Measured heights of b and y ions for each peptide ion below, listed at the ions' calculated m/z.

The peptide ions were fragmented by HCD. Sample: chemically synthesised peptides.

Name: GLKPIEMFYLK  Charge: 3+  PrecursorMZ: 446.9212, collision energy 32
productMz = 147.113 | I = 100 | assignment = y1
productMz = 171.113 | I = 40 | assignment = b2
productMz = 260.197 | I = 84 | assignment = y2
productMz = 285.668 | I = 7 | assignment = y4^2
productMz = 299.208 | I = 11 | assignment = b3
productMz = 396.261 | I = 27 | assignment = b4
productMz = 415.709 | I = 3 | assignment = y6^2
productMz = 423.260 | I = 77 | assignment = y3
productMz = 509.345 | I = 60 | assignment = b5
productMz = 520.778 | I = 7 | assignment = y8^2
productMz = 570.329 | I = 93 | assignment = y4
productMz = 584.825 | I = 10 | assignment = y9^2
productMz = 638.387 | I = 50 | assignment = b6
productMz = 701.369 | I = 58 | assignment = y5
productMz = 769.428 | I = 10 | assignment = b7
productMz = 830.412 | I = 17 | assignment = y6
productMz = 943.496 | I = 4 | assignment = y7
productMz = 1040.548 | I = 12 | assignment = y8

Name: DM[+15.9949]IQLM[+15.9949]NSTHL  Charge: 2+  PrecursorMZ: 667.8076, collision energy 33
productMz = 263.070 | I = 100 | assignment = b2
productMz = 269.161 | I = 22 | assignment = y2
productMz = 370.208 | I = 6 | assignment = y3
productMz = 376.154 | I = 16 | assignment = b3
productMz = 457.241 | I = 6 | assignment = y4
productMz = 480.234 | I = 2 | assignment = y8^2
productMz = 504.212 | I = 6 | assignment = b4
productMz = 536.776 | I = 2 | assignment = y9^2
productMz = 571.283 | I = 10 | assignment = y5
productMz = 617.296 | I = 2 | assignment = b5
productMz = 718.319 | I = 14 | assignment = y6
productMz = 831.403 | I = 19 | assignment = y7
productMz = 959.461 | I = 10 | assignment = y8
productMz = 1072.546 | I = 9 | assignment = y9

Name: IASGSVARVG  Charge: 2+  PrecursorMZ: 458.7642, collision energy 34
productMz = 185.128 | I = 30 | assignment = b2
productMz = 272.160 | I = 2 | assignment = b3
productMz = 331.209 | I = 3 | assignment = y3
productMz = 402.246 | I = 17 | assignment = y4
productMz = 501.314 | I = 10 | assignment = y5
productMz = 588.346 | I = 11 | assignment = y6
productMz = 645.368 | I = 22 | assignment = y7
productMz = 732.400 | I = 100 | assignment = y8
productMz = 803.437 | I = 45 | assignment = y9

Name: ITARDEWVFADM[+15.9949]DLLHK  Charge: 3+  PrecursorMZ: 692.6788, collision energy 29
productMz = 147.113 | I = 23 | assignment = y1
productMz = 215.139 | I = 10 | assignment = b2
productMz = 284.172 | I = 26 | assignment = y2
productMz = 386.705 | I = 6 | assignment = y6^2
productMz = 397.256 | I = 10 | assignment = y3
productMz = 436.717 | I = 23 | assignment = b7^2
productMz = 444.218 | I = 10 | assignment = y7^2
productMz = 479.737 | I = 19 | assignment = y8^2
productMz = 486.251 | I = 13 | assignment = b8^2
productMz = 510.340 | I = 6 | assignment = y4
productMz = 553.271 | I = 32 | assignment = y9^2
productMz = 557.304 | I = 10 | assignment = b5
productMz = 559.785 | I = 3 | assignment = b9^2
productMz = 602.805 | I = 3 | assignment = y10^2
productMz = 625.367 | I = 10 | assignment = y5
productMz = 686.347 | I = 35 | assignment = b6
productMz = 783.848 | I = 6 | assignment = b13^2
productMz = 872.426 | I = 100 | assignment = b7
productMz = 887.429 | I = 45 | assignment = y7
productMz = 931.449 | I = 6 | assignment = y15^2
productMz = 958.466 | I = 45 | assignment = y8
productMz = 971.495 | I = 94 | assignment = b8
productMz = 981.973 | I = 10 | assignment = y16^2
productMz = 1105.535 | I = 52 | assignment = y9
productMz = 1118.563 | I = 19 | assignment = b9
productMz = 1189.600 | I = 6 | assignment = b10
productMz = 1204.603 | I = 10 | assignment = y10

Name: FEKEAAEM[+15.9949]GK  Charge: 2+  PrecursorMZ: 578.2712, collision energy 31
productMz = 147.113 | I = 11 | assignment = y1
productMz = 204.134 | I = 11 | assignment = y2
productMz = 277.118 | I = 32 | assignment = b2
productMz = 351.170 | I = 15 | assignment = y3
productMz = 405.213 | I = 8 | assignment = b3
productMz = 440.216 | I = 100 | assignment = y8^2
productMz = 504.737 | I = 20 | assignment = y9^2
productMz = 534.256 | I = 18 | assignment = b4
productMz = 551.249 | I = 17 | assignment = y5
productMz = 605.293 | I = 6 | assignment = b5
productMz = 622.286 | I = 51 | assignment = y6
productMz = 751.329 | I = 67 | assignment = y7
productMz = 805.373 | I = 6 | assignment = b7
productMz = 879.424 | I = 46 | assignment = y8

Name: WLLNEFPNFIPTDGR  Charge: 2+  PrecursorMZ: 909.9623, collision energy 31
productMz = 175.119 | I = 12 | assignment = y1
productMz = 232.140 | I = 53 | assignment = y2
productMz = 300.171 | I = 29 | assignment = b2
productMz = 347.167 | I = 18 | assignment = y3
productMz = 545.268 | I = 88 | assignment = y5
productMz = 658.352 | I = 12 | assignment = y6
productMz = 805.420 | I = 12 | assignment = y7
productMz = 1016.516 | I = 100 | assignment = y9
productMz = 1163.584 | I = 29 | assignment = y10
productMz = 1292.627 | I = 12 | assignment = y11
productMz = 1406.670 | I = 18 | assignment = y12
productMz = 1519.754 | I = 18 | assignment = y13

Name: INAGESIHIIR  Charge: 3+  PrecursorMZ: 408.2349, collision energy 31
productMz = 175.119 | I = 27 | assignment = y1
productMz = 228.134 | I = 17 | assignment = b2
productMz = 269.677 | I = 32 | assignment = y4^2
productMz = 288.203 | I = 28 | assignment = y2
productMz = 299.171 | I = 2 | assignment = b3
productMz = 326.219 | I = 7 | assignment = y5^2
productMz = 369.735 | I = 18 | assignment = y6^2
productMz = 401.287 | I = 43 | assignment = y3
productMz = 434.256 | I = 7 | assignment = y7^2
productMz = 462.767 | I = 30 | assignment = y8^2
productMz = 498.285 | I = 27 | assignment = y9^2
productMz = 538.346 | I = 100 | assignment = y4
productMz = 555.307 | I = 6 | assignment = y10^2
productMz = 651.430 | I = 23 | assignment = y5
productMz = 738.462 | I = 53 | assignment = y6
productMz = 822.410 | I = 1 | assignment = b8
productMz = 867.505 | I = 13 | assignment = y7
productMz = 924.526 | I = 44 | assignment = y8
productMz = 995.563 | I = 4 | assignment = y9

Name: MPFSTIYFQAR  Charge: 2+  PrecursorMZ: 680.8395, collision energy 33
productMz = 175.119 | I = 12 | assignment = y1
productMz = 229.101 | I = 15 | assignment = b2
productMz = 246.156 | I = 6 | assignment = y2
productMz = 374.215 | I = 9 | assignment = y3
productMz = 376.169 | I = 41 | assignment = b3
productMz = 463.201 | I = 7 | assignment = b4
productMz = 521.283 | I = 25 | assignment = y4
productMz = 564.249 | I = 2 | assignment = b5
productMz = 615.319 | I = 29 | assignment = y10^2
productMz = 677.333 | I = 2 | assignment = b6
productMz = 684.346 | I = 75 | assignment = y5
productMz = 797.430 | I = 41 | assignment = y6
productMz = 898.478 | I = 48 | assignment = y7
productMz = 985.510 | I = 100 | assignment = y8
productMz = 1132.579 | I = 71 | assignment = y9
productMz = 1229.631 | I = 22 | assignment = y10

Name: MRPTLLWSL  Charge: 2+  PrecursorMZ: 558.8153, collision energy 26
productMz = 132.102 | I = 19 | assignment = y1
productMz = 219.134 | I = 68 | assignment = y2
productMz = 288.149 | I = 10 | assignment = b2
productMz = 300.170 | I = 5 | assignment = b5^2
productMz = 356.712 | I = 4 | assignment = b6^2
productMz = 405.213 | I = 13 | assignment = y3
productMz = 449.752 | I = 20 | assignment = b7^2
productMz = 493.268 | I = 28 | assignment = b8^2
productMz = 599.333 | I = 19 | assignment = b5
productMz = 712.417 | I = 100 | assignment = b6
productMz = 829.482 | I = 7 | assignment = y7
productMz = 898.497 | I = 95 | assignment = b7
productMz = 985.529 | I = 29 | assignment = b8

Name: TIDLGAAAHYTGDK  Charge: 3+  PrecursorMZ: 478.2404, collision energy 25
productMz = 147.113 | I = 2 | assignment = y1
productMz = 215.139 | I = 16 | assignment = b2
productMz = 330.166 | I = 7 | assignment = b3
productMz = 420.209 | I = 2 | assignment = y4
productMz = 431.706 | I = 3 | assignment = y8^2
productMz = 467.225 | I = 3 | assignment = y9^2
productMz = 495.736 | I = 29 | assignment = y10^2
productMz = 552.278 | I = 15 | assignment = y11^2
productMz = 583.272 | I = 3 | assignment = y5
productMz = 609.791 | I = 100 | assignment = y12^2
productMz = 666.333 | I = 5 | assignment = y13^2
productMz = 720.331 | I = 5 | assignment = y6
productMz = 791.368 | I = 7 | assignment = y7
productMz = 862.405 | I = 8 | assignment = y8
productMz = 933.442 | I = 2 | assignment = y9
productMz = 990.464 | I = 11 | assignment = y10

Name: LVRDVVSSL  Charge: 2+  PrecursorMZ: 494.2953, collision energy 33
productMz = 132.102 | I = 59 | assignment = y1
productMz = 213.160 | I = 3 | assignment = b2
productMz = 219.134 | I = 86 | assignment = y2
productMz = 242.648 | I = 5 | assignment = b4^2
productMz = 292.182 | I = 4 | assignment = b5^2
productMz = 306.166 | I = 14 | assignment = y3
productMz = 341.716 | I = 1 | assignment = b6^2
productMz = 369.261 | I = 5 | assignment = b3
productMz = 385.232 | I = 4 | assignment = b7^2
productMz = 484.288 | I = 24 | assignment = b4
productMz = 583.356 | I = 63 | assignment = b5
productMz = 682.425 | I = 100 | assignment = b6
productMz = 769.457 | I = 63 | assignment = b7
productMz = 775.431 | I = 9 | assignment = y7
productMz = 856.489 | I = 40 | assignment = b8
productMz = 874.499 | I = 5 | assignment = y8